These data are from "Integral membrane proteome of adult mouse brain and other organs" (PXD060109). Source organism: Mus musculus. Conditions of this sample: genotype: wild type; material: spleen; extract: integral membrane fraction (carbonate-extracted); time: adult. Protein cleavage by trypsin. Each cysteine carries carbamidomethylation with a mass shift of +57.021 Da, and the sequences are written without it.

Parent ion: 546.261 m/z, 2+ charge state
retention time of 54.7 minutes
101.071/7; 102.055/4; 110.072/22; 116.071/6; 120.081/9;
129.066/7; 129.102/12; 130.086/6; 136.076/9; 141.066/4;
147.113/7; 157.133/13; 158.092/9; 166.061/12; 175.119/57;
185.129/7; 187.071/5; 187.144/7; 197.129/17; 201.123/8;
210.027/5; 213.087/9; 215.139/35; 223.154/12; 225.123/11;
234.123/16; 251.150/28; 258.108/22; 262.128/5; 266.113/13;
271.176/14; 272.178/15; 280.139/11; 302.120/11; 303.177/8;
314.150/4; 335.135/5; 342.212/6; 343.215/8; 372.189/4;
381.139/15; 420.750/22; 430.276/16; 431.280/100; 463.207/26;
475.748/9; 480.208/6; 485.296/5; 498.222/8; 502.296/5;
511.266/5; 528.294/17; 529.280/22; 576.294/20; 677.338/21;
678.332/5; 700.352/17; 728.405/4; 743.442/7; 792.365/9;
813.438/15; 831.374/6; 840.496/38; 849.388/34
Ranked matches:
  ELGDTLCQR	0.99
Mods: only the fixed ones
Elemental formula: C43H74N14O17S
Intensity explained: 29%
Bond coverage: 7 of 8
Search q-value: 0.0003
Measured neutral mass: 1090.507 Da
Order taken from the database: E1-L2
Interpreted peaks:
y(1): 175.119
a(2): 215.139
y(7): 849.388
y(3): 463.207
y(5): 677.338
y(4): 576.294
b(2)-H2O: 225.123
y(4)-NH3^2: 280.139
y(6): 792.365
y(1)-NH3: 158.092
b(5)-H2O: 498.222
y(2): 303.177
imm Q: 101.071
y(7)-H2O: 831.374
a(1): 102.055